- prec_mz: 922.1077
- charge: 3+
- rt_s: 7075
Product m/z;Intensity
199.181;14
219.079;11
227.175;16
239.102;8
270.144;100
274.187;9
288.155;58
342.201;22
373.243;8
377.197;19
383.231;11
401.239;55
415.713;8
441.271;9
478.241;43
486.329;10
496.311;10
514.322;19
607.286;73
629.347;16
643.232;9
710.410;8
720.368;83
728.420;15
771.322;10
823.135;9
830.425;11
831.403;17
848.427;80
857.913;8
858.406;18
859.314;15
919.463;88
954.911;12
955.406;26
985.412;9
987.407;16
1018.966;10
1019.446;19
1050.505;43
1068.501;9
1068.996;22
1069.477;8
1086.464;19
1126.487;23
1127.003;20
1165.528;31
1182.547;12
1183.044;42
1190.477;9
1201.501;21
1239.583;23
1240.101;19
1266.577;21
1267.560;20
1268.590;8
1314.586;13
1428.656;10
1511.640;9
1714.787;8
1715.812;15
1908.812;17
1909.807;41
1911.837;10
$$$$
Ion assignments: 274.187: y2 | 377.197: y3 | 478.241: y4 | 607.286: y5 | 720.368: y6 | 848.427: y7 | 919.463: y8 | 1050.505: y9 | 1165.528: y10 | 1266.577: y11 | 1908.812: y16 | 954.911: y16 2+ | 1018.966: y17 2+ | 1068.501: y18 2+ | 1182.547: y20 2+ | 288.155: b3 | 401.239: b4 | 514.322: b5 | 629.347: b6 | 728.420: b7 | 1714.787: b15 | 857.913: b15 2+ | 830.425: y7-H2O | 831.403: y7-NH3 | 415.713: y7-H2O 2+ | 270.144: b3-H2O | 383.231: b4-H2O | 496.311: b5-H2O | 710.410: b7-H2O | 373.243: a4 | 486.329: a5 | 199.181: internal-IL-CO | 227.175: internal-IL | 342.201: internal-LLD | 441.271: internal-LLDV | 643.232: internal-PWDDE | 955.406: y16 2+ iso1 | 1068.996: y18 2+ iso1
What it could be:
* SSILLDVKPWDDETDMAQLETCVR - secure
Precursor error: -3.0 ppm
Backbone bonds with an ion: 16 of 23
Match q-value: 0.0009
Order taken from the database: S1-I3, P9-E13, V23-R24

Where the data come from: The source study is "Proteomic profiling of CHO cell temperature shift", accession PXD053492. The sample was prepared from Cricetulus griseus. Conditions of this sample: strain: CHO-K1 (monoclonal antibody producing); material: cells; medium: SFM-II; treatment: 37 °C (no shift). The protein sample was treated with trypsin for digestion. Fragmentation was carried out by HCD, with Orbitrap Eclipse as the instrument.